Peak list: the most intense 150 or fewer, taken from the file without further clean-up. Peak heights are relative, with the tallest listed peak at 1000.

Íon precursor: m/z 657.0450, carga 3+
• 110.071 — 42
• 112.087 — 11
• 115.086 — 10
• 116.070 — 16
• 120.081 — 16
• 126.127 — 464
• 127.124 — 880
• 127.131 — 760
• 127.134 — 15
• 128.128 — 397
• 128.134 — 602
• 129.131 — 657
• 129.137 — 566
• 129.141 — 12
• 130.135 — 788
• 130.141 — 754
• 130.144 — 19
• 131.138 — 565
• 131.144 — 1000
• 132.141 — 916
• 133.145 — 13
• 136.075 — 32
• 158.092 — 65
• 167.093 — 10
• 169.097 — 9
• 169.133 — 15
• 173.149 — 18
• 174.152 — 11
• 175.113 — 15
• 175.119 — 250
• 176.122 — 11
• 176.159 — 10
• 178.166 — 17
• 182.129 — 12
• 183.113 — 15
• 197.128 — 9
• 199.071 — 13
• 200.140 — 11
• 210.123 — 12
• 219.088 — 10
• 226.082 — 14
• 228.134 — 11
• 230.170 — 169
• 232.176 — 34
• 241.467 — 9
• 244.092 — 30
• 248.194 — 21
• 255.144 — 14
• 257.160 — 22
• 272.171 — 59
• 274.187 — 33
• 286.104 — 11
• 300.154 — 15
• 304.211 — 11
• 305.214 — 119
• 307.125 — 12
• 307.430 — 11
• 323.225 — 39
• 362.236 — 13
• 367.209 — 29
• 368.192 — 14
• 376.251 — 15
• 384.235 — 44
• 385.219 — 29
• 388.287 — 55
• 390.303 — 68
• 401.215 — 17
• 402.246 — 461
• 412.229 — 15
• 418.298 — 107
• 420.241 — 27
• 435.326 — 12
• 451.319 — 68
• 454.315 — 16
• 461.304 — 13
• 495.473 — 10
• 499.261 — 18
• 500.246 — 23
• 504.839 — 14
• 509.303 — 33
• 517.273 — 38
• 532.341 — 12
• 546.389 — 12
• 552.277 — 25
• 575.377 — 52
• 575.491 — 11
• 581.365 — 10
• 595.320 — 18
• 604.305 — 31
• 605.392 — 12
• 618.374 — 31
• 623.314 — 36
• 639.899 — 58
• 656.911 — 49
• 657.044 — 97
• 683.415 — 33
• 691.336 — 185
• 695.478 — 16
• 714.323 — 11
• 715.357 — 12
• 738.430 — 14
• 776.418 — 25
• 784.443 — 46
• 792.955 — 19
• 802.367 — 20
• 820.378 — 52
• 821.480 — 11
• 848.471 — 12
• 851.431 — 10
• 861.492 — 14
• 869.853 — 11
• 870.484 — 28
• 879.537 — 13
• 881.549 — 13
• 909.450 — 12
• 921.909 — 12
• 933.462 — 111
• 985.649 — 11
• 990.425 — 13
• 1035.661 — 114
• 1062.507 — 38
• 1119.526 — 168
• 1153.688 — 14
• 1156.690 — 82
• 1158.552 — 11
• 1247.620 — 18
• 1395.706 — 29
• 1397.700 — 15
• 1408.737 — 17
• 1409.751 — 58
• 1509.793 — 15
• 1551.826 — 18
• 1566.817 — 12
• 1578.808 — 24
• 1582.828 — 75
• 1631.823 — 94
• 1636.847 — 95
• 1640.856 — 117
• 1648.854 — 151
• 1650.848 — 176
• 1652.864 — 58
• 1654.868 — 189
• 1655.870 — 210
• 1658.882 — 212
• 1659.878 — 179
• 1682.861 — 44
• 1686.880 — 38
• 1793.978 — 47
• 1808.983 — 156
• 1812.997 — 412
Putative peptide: [TMTpro]-LK[TMTpro]GELESSDQVR
Confidence: very strong
Mass error: -0.3 ppm; Bonds covered: 11 of 11; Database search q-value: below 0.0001; Protein: Ribosome-binding protein 1 (Rrbp1, Q99PL5); Protein's organism: Mus musculus; Measured neutral mass: 1968.113 Da; Residues the ladder does not order: none
Matched peaks:
ion	m/z
y1	175.119
y2	274.187
y3	402.246
y4	517.273
y5	604.305
y6	691.336
y7	820.378
y8	933.462
y9	1062.507
y10	1119.526
y11	1551.826
y11++	776.418
b1	418.298
b3++	454.315
b5++	575.377
b6++	639.899
b7++	683.415
b9++	784.443
b10++	848.471
y1-NH3	158.092
y2-NH3	257.160
y3-H2O	384.235
y3-NH3	385.219
y4-H2O	499.261
y4-NH3	500.246
y7-H2O	802.367
a1	390.303
prec+++	657.044
int(GEL)	300.154
R-NH3 immonium	112.087
whole tag	305.214
tag reporter	126.127
tag reporter	127.124
tag reporter	127.131
tag reporter	127.134
tag reporter	128.128
tag reporter	128.134
tag reporter	129.131
tag reporter	129.137
tag reporter	129.141
tag reporter	130.135
tag reporter	130.141
tag reporter	130.144
tag reporter	131.138
tag reporter	131.144
tag reporter	132.141
tag reporter	133.145
y1 isotope	176.122

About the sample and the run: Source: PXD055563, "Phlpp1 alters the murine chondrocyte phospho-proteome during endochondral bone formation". The sample comes from Mus musculus. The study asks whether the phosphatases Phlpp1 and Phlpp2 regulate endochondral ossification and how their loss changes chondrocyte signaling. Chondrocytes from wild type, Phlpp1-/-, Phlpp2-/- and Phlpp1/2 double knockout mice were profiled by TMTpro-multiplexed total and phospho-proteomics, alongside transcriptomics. The proteins had been digested by trypsin. Instrument of acquisition: Orbitrap Fusion Lumos.